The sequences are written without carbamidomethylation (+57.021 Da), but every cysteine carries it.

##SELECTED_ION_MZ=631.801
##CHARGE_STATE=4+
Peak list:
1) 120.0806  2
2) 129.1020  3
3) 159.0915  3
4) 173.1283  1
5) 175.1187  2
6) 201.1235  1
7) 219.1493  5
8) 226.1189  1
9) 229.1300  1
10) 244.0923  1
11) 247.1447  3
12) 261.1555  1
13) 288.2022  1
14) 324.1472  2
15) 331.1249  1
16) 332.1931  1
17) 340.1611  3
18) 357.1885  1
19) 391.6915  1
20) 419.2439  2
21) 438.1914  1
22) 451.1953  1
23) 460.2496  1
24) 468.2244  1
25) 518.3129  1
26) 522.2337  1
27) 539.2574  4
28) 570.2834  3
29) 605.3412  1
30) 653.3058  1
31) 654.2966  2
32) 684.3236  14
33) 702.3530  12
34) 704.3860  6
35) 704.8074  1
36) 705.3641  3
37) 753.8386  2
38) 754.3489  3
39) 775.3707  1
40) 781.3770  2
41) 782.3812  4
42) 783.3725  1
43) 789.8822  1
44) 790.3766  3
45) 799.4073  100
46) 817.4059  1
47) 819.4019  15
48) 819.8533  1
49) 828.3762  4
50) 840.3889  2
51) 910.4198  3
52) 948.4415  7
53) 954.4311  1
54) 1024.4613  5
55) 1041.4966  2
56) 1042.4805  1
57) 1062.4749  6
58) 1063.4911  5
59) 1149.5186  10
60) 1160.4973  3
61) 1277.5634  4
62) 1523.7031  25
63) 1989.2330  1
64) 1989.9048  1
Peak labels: immonium F at 120.0806 | y1-H2O at 129.1020 | immonium W at 159.0915 | a2 at 219.1493 | APG internal at 226.1189 | b2-H2O at 229.1300 | EN internal at 244.0923 | b2 at 247.1447 | y2 at 261.1555 | WH internal at 324.1472 | y3 at 332.1931 | PGGQ internal at 340.1611 | y8-NH3^2 at 391.6915 | WHN internal at 438.1914 | y4 at 460.2496 | PGGQQA internal at 539.2574 | b4 at 570.2834 | b5 at 684.3236 | y7 at 702.3530 | b12-NH3^2 at 753.8386 | b6 at 781.3770 | y8-NH3 at 782.3812 | y8 at 799.4073 | b7 at 910.4198 | b8 at 1024.4613 | b12 at 1523.7031
Suggested sequence: VFWHNPENKQENMAPGGQQANK - 0.99
Modifications: none; Calculated monoisotopic mass: 2523.1713 Da; Intensity explained: 67%; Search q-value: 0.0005; Source protein: RNA-binding protein 26 (LOC113498795, A0A7E5W360); Precursor neutral mass: 2523.175 Da

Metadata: The study's record names Spodoptera frugiperda and Trichoplusia ni. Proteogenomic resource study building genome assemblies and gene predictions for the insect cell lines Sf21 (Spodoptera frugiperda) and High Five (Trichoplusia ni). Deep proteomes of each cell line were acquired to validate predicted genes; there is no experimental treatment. Digest: trypsin. The software merged each recognised isotope cluster into one peak at charge 1.